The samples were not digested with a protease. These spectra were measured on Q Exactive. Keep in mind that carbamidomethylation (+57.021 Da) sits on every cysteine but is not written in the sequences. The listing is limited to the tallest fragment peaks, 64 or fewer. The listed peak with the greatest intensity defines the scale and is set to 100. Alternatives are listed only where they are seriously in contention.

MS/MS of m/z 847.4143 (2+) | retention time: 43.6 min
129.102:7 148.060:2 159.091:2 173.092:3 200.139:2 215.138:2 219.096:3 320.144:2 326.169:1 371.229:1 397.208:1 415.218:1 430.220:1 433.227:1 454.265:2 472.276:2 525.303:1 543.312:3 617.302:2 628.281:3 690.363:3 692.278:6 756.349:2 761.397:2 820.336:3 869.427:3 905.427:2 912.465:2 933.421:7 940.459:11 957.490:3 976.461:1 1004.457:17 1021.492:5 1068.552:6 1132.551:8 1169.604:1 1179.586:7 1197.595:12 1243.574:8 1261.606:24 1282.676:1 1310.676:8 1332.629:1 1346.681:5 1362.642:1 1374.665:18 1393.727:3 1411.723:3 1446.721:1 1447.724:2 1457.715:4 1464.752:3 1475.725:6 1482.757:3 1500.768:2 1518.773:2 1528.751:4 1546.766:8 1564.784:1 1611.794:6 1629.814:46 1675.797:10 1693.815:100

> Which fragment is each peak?
  148.060 y1 +E
  219.096 y2 +A
  320.144 y3 +T
  433.227 y4 +L
  690.363 y6 +KE
  761.397 y7 +A
  430.220 b3 +WSR
  692.278 b5 +M[Oxidation]D
  820.336 b6 +Q
  933.421 b7 +L
  1004.457 b8 +A
  1132.551 b9 +K
  1374.665 b11 +EL
  1475.725 b12 +T
  1546.766 b13 +A
  415.218 y4-H2O
  628.281 b5-CH4SO
  869.427 b7-CH4SO
  940.459 b8-CH4SO
  1068.552 b9-CH4SO
  1197.595 b10-CH4SO
  1243.574 b10-H2O
  1310.676 b11-CH4SO
  1411.723 b12-CH4SO
  1457.715 b12-H2O
  1482.757 b13-CH4SO
  1528.751 b13-H2O
  905.427 a7
  976.461 a8
  1346.681 a11
  1447.724 a12
  1518.773 a13
  1693.815 precursor
  371.229 KEL internal
  472.276 KELT internal
  159.091 immonium W

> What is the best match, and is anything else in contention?
WSRM[Oxidation]DQLAKELTAE
Estimated probability: 98%

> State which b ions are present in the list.
b3, b5, b6, b7, b8, b9, b11, b12 and b13.

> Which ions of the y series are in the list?
y1, y2, y3, y4, y6 and y7.

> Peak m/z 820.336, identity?
The ion b6 accounts for m/z 820.336: the first 6 residues (WSRMDQ), charge 1+.